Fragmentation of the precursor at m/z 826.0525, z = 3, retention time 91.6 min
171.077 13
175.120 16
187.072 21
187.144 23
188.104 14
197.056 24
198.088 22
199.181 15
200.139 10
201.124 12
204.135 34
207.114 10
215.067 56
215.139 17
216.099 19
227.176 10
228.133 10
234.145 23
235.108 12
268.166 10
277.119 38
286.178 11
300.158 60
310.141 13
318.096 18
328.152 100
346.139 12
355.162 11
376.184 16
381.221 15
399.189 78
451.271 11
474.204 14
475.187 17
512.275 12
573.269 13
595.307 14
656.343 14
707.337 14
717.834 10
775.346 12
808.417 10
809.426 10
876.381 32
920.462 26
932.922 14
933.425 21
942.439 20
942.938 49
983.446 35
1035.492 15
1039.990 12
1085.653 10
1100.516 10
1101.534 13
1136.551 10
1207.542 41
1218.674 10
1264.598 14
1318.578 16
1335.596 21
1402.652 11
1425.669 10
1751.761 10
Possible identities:
#1 (+42.01)-DGLALTLSNDVQGDDGRPAYGDGK, probability 90%
Modifications: acetylation on the N-terminus | Formula: C103H162N30O41 | Intensity explained: 54% | Backbone bonds with an ion: 13 of 23 | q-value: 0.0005
Labelled peaks:
b3	328.152
b4	399.189
a3	300.158
b2	215.067
y12	1207.542
y2	204.135
y9	920.462
b2-H2O	197.056
int LT-CO	187.144
y13	1335.596
a2	187.072
int LT	215.139
y4	376.184
y13-NH3	1318.578
y10	1035.492
b6-H2O	595.307
y7	707.337
b3-H2O	310.141
y15++	775.346
int AY	235.108
b5	512.275
int LS	201.124
int ALT	286.178
int ALT-H2O	268.166
y14++	717.834
int VQ	228.133
int AY-CO	207.114
int VQ-CO	200.139

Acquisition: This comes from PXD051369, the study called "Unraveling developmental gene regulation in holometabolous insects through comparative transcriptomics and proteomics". The sample derives from Bombyx mori. Conditions of this sample: material: whole animal; time: egg, freshly laid (white); stage: egg. Digestion: trypsin. Mass spectrometer: Orbitrap Exploris 480. Fragmentation method: HCD.